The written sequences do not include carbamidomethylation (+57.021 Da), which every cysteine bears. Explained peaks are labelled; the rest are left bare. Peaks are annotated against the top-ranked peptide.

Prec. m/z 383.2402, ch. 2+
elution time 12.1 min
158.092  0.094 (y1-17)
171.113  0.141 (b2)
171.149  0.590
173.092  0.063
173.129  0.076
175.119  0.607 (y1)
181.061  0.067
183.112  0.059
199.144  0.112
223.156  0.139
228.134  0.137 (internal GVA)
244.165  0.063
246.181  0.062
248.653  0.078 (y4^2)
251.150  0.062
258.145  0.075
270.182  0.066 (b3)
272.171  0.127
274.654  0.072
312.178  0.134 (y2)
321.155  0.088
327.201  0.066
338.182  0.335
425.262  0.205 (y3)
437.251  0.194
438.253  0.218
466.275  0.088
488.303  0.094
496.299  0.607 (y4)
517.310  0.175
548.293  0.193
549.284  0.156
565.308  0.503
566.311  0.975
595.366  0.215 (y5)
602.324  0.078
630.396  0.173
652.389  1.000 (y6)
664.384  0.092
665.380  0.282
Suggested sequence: IGVAIHR
Estimated probability: 0.99
Mods: none; Chemical formula: C34H60N12O8; Monoisotopic mass: 764.4657 Da; Precursor mass error: +0.2 ppm; Explained intensity: 38%; Cleavages seen: 6 of 6; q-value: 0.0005

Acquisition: The origin of the sample is Nicotiana benthamiana. Conditions of this sample: material: leaf; treatment: biotin labelling; extract: streptavidin enrichment of biotinylated proteins. The digestion used trypsin. Precursors were fragmented using HCD; instrument: Q Exactive.